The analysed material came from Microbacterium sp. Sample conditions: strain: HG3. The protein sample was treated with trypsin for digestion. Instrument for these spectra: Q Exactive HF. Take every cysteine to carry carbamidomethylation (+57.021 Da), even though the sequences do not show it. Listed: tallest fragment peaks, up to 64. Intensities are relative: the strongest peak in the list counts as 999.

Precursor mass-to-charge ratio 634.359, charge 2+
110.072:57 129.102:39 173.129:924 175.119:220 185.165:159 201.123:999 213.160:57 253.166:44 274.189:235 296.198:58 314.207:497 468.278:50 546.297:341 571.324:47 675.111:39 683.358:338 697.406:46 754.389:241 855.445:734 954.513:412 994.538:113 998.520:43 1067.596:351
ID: TVLVTAHGNSLR - 99%
Share of listed intensity explained: 89% | Cleavages seen: 7 of 11 | Neutral mass: 1266.703 Da | Residues the ladder does not order: T1-V2, G8-L11
Annotation: {"imm H": 110.072, "a2": 173.129, "y1": 175.119, "internal VL-CO": 185.165, "b2": 201.123, "internal VL": 213.160, "b3-H2O": 296.198, "b3": 314.207, "y5": 546.297, "y6": 683.358, "y7": 754.389, "y8": 855.445, "y9": 954.513, "y10": 1067.596}